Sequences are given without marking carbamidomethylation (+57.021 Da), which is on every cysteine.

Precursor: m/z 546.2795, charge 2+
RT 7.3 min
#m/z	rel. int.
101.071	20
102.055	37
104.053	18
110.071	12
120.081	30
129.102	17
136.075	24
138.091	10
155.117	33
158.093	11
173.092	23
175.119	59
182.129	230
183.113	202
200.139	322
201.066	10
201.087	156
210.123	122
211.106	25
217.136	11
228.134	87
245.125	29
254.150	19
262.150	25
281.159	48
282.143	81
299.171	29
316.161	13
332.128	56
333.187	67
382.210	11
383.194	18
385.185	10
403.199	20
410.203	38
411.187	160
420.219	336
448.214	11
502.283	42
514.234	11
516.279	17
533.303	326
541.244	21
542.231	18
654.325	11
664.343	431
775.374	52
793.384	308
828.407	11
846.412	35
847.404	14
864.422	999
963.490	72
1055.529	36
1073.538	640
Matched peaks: 175.119 y1 +R | 262.150 y2 +S | 333.187 y3 +A | 420.219 y4 +S | 533.303 y5 +L | 664.343 y6 +M | 793.384 y7 +E | 864.422 y8 +A | 963.490 y9 +V | 228.134 b2 +QV | 299.171 b3 +A | 158.093 y1-NH3 | 245.125 y2-NH3 | 316.161 y3-NH3 | 516.279 y5-NH3 | 775.374 y7-H2O | 846.412 y8-H2O | 847.404 y8-NH3 | 210.123 b2-H2O | 211.106 b2-NH3 | 281.159 b3-H2O | 282.143 b3-NH3 | 410.203 b4-H2O | 411.187 b4-NH3 | 541.244 b5-H2O | 542.231 b5-NH3 | 654.325 b6-H2O | 101.071 a1 | 200.139 a2 | 173.092 int(AE-CO) | 201.087 int(AE) | 332.128 int(AEM) | 403.199 int(MLSA) | 102.055 immonium E | 104.053 immonium M
Possible identities:
1) QVAEMLSASR (confidence 99%)
Formula: C44H78N14O16S; Precursor error: +0.3 ppm; Matched intensity: 75%; Bond coverage: 9 of 9; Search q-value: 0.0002; Precursor neutral mass: 1090.544 Da; Residues whose order the peaks leave open: none

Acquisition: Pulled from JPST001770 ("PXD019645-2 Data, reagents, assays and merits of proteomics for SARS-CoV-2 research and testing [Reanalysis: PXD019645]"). The protease used was trypsin. Run on Orbitrap Fusion Lumos.